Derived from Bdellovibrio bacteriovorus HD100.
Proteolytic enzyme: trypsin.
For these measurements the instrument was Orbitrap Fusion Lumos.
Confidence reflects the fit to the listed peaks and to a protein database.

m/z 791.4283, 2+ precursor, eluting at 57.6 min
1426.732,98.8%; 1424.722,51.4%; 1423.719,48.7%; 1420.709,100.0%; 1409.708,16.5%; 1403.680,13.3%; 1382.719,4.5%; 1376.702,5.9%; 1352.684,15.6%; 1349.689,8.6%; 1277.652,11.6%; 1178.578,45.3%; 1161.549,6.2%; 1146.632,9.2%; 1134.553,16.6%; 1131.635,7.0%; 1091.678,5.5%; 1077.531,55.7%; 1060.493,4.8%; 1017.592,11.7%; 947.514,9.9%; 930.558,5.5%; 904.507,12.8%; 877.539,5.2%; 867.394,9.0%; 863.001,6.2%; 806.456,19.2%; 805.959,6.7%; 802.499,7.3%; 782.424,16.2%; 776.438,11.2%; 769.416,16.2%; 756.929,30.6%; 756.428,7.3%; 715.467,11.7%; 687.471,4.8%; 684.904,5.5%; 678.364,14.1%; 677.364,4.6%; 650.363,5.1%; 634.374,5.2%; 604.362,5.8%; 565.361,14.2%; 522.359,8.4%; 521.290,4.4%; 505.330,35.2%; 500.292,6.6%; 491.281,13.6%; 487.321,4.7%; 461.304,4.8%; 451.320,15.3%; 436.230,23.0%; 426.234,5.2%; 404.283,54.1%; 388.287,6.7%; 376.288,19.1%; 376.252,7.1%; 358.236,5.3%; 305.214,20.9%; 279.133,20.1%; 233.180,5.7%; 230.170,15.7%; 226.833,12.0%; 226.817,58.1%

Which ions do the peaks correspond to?
436.23 y3 +FNR
867.39 y7
1077.53 y9 +PL
1178.58 y10 +T
404.28 b1 +[TMTpro]-V
505.33 b2 +T
715.47 b4 +PL
802.50 b5 +S
930.56 b6 +Q
1017.59 b7 +S
1146.63 b8 +E
1161.55 y10-NH3
487.32 b2-H2O
376.29 a1
687.47 a4
782.42 prec-H2O^2
426.23 int(PLSQ)
305.21 intact tag

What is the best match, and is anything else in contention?
1) [TMTpro]-VTPLSQSEFNR (0.99)

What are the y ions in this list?
y3, y7, y9 and y10.

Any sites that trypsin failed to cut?
Missed cleavages: none.

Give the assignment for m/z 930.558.
m/z: 930.558 | Ion: b6 | Description: the first 6 residues (VTPLSQ), charge 1+